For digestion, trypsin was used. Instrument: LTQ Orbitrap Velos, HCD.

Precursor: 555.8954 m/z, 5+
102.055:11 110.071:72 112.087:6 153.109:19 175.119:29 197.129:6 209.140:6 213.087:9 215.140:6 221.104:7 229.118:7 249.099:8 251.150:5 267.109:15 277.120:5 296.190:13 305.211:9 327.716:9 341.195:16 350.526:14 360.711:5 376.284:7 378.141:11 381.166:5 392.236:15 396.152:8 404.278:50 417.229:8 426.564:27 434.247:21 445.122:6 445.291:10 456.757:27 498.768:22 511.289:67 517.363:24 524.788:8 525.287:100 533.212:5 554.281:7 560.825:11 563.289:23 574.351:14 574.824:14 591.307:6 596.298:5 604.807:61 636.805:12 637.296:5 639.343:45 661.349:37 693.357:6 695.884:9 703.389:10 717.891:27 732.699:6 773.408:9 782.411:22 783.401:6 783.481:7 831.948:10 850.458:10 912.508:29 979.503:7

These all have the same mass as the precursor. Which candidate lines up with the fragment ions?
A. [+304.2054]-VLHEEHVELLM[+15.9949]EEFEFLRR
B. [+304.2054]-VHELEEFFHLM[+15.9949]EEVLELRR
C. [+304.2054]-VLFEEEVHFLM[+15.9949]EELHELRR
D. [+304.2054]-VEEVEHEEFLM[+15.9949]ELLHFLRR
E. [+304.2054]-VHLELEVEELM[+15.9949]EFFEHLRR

(A)
In terms of matched b and y ions, the counts are 20 for A, 6 for B, 4 for C, 4 for D and 5 for E.

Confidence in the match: 99%
Interpreted peaks: {"b6^2": 525.287, "immonium H": 110.071, "y9-64^2": 604.807, "b1": 404.278, "b8^2": 639.343, "y10-64^2": 661.349, "b5": 912.508, "y1": 175.119, "b8^3": 426.564, "b5^2": 456.757, "b2": 517.363, "y8^2": 563.289, "y7^2": 498.768, "y6^2": 434.247, "internal HE": 267.109, "b4^2": 392.236, "b6^3": 350.526, "b7^2": 574.824, "y4-17": 574.351, "y4^2": 296.190, "y9^2": 636.805, "immonium E": 102.055, "internal HEE-18": 378.141, "y5-17": 703.389, "y6-17": 850.458, "b9^2": 695.884, "whole tag": 305.211, "b3^2": 327.716, "internal HEE": 396.152, "internal HE-18": 249.099, "y8-18^2": 554.281, "internal VE": 229.118, "a1": 376.284, "y7-17": 979.503, "immonium R-17": 112.087, "y10^2": 693.357, "internal LH": 251.150, "internal HEEH": 533.212, "y9^2 isotope": 637.296, "y5^2": 360.711, "internal EF": 277.120}